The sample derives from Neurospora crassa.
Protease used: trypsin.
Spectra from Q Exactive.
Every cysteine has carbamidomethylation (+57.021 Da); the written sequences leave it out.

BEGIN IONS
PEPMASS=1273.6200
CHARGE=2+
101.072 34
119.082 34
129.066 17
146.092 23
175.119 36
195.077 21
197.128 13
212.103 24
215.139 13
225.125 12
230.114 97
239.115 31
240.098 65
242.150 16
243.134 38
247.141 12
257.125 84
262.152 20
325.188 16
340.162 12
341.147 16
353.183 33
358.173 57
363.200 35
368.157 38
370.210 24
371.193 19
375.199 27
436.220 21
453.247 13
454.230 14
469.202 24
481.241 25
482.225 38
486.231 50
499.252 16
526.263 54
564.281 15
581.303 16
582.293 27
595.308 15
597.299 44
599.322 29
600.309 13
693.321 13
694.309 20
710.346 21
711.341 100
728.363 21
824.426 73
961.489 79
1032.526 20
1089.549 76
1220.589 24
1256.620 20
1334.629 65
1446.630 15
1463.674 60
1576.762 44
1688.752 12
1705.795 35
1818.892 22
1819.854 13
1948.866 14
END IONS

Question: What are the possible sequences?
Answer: TQQQLELEIENMGAHLNAYTSR, secure

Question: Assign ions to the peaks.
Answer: 711.341 y6; 230.114 b2; 257.125 QQ internal; 961.489 y8; 1089.549 y10; 824.426 y7; 1334.629 y12; 1463.674 y13; 358.173 b3; 526.263 y4; 486.231 b4; 1576.762 y14; 597.299 y5; 243.134 LE internal; 175.119 y1; 1705.795 y15; 363.200 y3; 101.072 imm. Q; 353.183 QLE-H2O internal; 599.322 b5; 582.293 b5-NH3; 212.103 b2-H2O; 469.202 b4-NH3; 1220.589 y11; 370.210 QQL internal; 1818.892 y16; 728.363 b6; 710.346 b6-H2O; 694.309 y6-NH3; 1032.526 y9; 262.152 y2; 371.193 QLE internal; 129.066 GA internal; 499.252 QQLE internal; 242.150 QL internal; 341.147 b3-NH3; 581.303 b5-H2O; 1446.630 y13-NH3; 215.139 LE-CO internal; 225.125 LE-H2O internal; 340.162 b3-H2O

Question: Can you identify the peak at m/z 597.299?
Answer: The identity of the m/z 597.299 peak is y5: the last 5 residues (AYTSR), charge 1+.

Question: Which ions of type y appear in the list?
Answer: y1, y2, y3, y4, y5, y6, y7, y8, y9, y10, y11, y12, y13, y14, y15 and y16.